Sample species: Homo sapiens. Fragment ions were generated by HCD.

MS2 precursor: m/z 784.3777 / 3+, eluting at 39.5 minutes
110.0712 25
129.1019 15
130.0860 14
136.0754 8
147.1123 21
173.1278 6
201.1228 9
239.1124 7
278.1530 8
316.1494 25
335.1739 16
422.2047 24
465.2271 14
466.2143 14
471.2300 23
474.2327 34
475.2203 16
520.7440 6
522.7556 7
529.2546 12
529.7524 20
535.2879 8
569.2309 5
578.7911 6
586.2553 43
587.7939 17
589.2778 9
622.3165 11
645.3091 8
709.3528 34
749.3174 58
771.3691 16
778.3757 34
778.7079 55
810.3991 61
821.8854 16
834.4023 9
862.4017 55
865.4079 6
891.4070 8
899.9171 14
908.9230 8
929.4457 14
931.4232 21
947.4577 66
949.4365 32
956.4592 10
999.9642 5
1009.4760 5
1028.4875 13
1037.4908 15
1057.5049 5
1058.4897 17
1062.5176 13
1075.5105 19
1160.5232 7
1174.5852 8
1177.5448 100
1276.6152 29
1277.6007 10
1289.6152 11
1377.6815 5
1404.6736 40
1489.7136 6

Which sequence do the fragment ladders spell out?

Taking the precursor at m/z 784.3777 with its charge of 3+, we get a neutral mass of 2350.111 Da.

y series (read from the C-terminus; start 19.018, water plus a proton):
y1 147.1123: +128.0945 = K
y2 278.1530: +131.0407 = M
y3 335.1739: +57.0209 = G
y4 422.2047: +87.0308 = S
y5 535.2879: +113.0832 = L/I
y6 622.3165: +87.0286 = S
y7 709.3528: +87.0363 = S
y8 810.3991: +101.0463 = T
y9 947.4577: +137.0586 = H
y10 1075.5105: +128.0528 = Q
y11 1174.5852: +99.0747 = V
y12 1289.6152: +115.0300 = D
y14 1489.7136: +200.0984 = a mass that would fit A + E, or L/I + S, or T + V
From the last y ion up to MH+: 861.40 = a stretch of undetermined residues

b ions, from the N-terminus, starting at a proton (1.007):
b 471.2300: +470.2227 = a stretch of undetermined residues
b 586.2553: +115.0253 = D
b 749.3174: +163.0621 = Y
b 862.4017: +113.0843 = L/I
b 949.4365: +87.0348 = S
b 1062.5176: +113.0811 = L/I
b 1177.5448: +115.0272 = D
b 1276.6152: +99.0704 = V
b 1404.6736: +128.0584 = Q

Partial sequence: {470.2227}DYLSLDVQHTSSLSGMK. Mass does not tell L from I, so L stands for either.

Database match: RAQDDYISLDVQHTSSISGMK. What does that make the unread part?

470.2227 Da is RAQD, whose residues add up to 470.224.
The peptide's calculated mass is 2350.122 Da.

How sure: very strong, 99%
Fragment ions:
m/z 1177.5448: b10
m/z 947.4577: y9
m/z 810.3991: y8
m/z 749.3174: b6
m/z 778.7079: precursor-NH3^3
m/z 862.4017: b7
m/z 586.2553: b5
m/z 1404.6736: b12
m/z 709.3528: y7
m/z 474.2327: y9^2
m/z 778.3757: precursor-H2O^3
m/z 949.4365: b8
m/z 1276.6152: b11
m/z 316.1494: int(SLD)
m/z 110.0712: imm. H
m/z 422.2047: y4
m/z 471.2300: b4
m/z 147.1123: y1
m/z 931.4232: b8-H2O
m/z 529.7524: y10-NH3^2
m/z 1075.5105: y10
m/z 587.7939: y11^2
m/z 1058.4897: y10-NH3
m/z 475.2203: b8^2
m/z 335.1739: y3
m/z 821.8854: b14^2
m/z 771.3691: b13^2
m/z 1037.4908: b19^2
m/z 129.1019: y1-H2O
m/z 130.0860: y1-NH3
m/z 899.9171: b16-H2O^2
m/z 929.4457: y9-H2O
m/z 466.2143: b8-H2O^2
m/z 465.2271: y9-H2O^2
m/z 1062.5176: b9
m/z 1028.4875: b19-H2O^2
m/z 529.2546: y10-H2O^2
m/z 1289.6152: y12
m/z 622.3165: y6
m/z 956.4592: b17-H2O^2
m/z 834.4023: a7
m/z 589.2778: b10^2
m/z 201.1228: int(IS)
m/z 1174.5852: y11
m/z 908.9230: b16^2
m/z 645.3091: y12^2
m/z 136.0754: imm. Y
m/z 278.1530: y2
m/z 535.2879: y5
m/z 522.7556: b9-H2O^2
m/z 1160.5232: b10-NH3
m/z 239.1124: int(HT)
m/z 1489.7136: y14
m/z 173.1278: int(IS-CO)
m/z 578.7911: y11-H2O^2
m/z 865.4079: b15^2
m/z 1057.5049: y10-H2O
m/z 569.2309: b5-NH3